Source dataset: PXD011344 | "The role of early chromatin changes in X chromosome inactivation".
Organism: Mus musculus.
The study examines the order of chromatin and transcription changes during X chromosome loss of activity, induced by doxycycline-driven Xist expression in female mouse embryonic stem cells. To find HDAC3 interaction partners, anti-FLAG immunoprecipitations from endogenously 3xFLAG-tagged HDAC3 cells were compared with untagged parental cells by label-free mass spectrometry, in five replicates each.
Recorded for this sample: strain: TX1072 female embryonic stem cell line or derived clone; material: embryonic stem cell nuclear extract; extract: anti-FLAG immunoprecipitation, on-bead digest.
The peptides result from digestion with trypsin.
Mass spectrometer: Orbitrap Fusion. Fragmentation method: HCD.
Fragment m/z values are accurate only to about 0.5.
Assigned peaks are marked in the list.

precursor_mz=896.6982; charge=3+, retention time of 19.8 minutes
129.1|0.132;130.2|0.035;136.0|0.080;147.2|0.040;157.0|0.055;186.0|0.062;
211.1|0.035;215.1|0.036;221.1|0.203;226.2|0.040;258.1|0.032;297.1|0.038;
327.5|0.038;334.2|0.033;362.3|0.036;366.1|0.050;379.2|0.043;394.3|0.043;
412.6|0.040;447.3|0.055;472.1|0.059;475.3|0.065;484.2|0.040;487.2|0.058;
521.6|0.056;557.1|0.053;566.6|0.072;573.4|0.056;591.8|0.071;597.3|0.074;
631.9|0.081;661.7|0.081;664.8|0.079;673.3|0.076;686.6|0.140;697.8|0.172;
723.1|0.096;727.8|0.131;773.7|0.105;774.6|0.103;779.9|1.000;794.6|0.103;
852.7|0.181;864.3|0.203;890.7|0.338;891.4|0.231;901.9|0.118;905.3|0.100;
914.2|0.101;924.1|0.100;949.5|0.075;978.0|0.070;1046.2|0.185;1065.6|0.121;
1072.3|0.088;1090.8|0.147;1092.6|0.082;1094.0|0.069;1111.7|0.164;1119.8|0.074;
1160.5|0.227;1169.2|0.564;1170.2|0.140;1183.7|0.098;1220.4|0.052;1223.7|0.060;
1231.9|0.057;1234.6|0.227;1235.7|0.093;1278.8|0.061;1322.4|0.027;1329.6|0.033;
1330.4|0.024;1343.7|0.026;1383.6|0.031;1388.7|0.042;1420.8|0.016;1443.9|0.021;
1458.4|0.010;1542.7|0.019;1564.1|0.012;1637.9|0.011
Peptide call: unidentified
Observed mass: 2687.073 Da